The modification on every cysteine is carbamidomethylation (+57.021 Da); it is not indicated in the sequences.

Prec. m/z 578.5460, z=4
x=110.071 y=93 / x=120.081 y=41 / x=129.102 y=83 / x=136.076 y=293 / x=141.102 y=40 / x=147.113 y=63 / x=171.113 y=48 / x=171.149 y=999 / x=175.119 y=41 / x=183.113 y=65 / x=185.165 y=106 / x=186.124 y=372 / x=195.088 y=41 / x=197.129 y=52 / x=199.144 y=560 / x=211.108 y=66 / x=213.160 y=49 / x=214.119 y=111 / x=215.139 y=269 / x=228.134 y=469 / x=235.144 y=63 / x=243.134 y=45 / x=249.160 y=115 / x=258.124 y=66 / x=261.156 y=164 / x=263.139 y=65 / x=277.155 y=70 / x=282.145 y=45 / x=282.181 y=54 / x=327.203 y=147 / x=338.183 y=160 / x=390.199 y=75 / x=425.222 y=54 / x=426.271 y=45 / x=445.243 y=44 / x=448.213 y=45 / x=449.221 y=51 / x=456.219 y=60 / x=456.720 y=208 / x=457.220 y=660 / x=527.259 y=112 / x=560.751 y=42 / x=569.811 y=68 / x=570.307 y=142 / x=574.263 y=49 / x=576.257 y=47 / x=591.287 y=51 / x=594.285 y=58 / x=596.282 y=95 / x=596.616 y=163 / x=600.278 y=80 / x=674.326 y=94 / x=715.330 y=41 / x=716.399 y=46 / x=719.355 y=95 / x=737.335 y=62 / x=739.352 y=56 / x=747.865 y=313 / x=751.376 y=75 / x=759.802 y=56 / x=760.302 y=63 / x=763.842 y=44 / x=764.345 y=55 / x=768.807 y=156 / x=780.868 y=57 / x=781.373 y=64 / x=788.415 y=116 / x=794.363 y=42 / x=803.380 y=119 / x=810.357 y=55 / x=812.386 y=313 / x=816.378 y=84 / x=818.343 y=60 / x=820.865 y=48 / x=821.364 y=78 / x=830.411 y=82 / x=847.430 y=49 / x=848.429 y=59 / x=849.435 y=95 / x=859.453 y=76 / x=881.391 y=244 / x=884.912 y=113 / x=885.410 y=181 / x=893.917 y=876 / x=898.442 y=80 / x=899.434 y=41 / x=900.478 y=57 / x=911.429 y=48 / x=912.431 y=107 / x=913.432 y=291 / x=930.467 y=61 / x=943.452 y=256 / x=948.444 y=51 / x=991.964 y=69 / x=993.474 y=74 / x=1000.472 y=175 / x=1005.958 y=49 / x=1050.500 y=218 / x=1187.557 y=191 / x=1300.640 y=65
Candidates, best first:
1. VVINVYEGHLHGYGVFHENK (99%)
Elemental formula: C107H155N29O29 | Calculated mass: 2310.1546 Da | Bond coverage: 17 of 19
Annotation: 171.149 is a2 | 893.917 is y15++ | 199.144 is b2 | 228.134 is IN internal | 186.124 is NV-CO internal | 812.386 is y14++ | 747.865 is y13++ | 136.076 is immonium Y | 943.452 is y16++ | 1050.500 is y9 | 1187.557 is y10 | 885.410 is y15-NH3++ | 1000.472 is y17++ | 261.156 is y2 | 596.616 is y15+++ iso1 | 327.203 is VIN internal | 803.380 is y14-H2O++ | 884.912 is y15-H2O++ | 527.259 is y4 | 214.119 is NV internal | 185.165 is VI-CO internal | 719.355 is y12++ | 596.282 is y15+++ | 674.326 is y5 | 110.071 is immonium H | 129.102 is y1-H2O | 830.411 is y7 | 390.199 is y3 | 993.474 is y8 | 991.964 is y17-NH3++ | 263.139 is VY internal | 1300.640 is y11 | 147.113 is y1 | 235.144 is VY-CO internal | 594.285 is y10++ | 739.352 is y13-NH3++ | 213.160 is VI internal | 426.271 is b4 | 195.088 is GH internal | 120.081 is immonium F

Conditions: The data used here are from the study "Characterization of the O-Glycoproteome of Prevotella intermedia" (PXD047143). Origin (species): Prevotella intermedia ATCC 25611 = DSM 20706. Enzyme used for proteolysis: trypsin. The mass spectrometer used for acquisition was Orbitrap Fusion Lumos.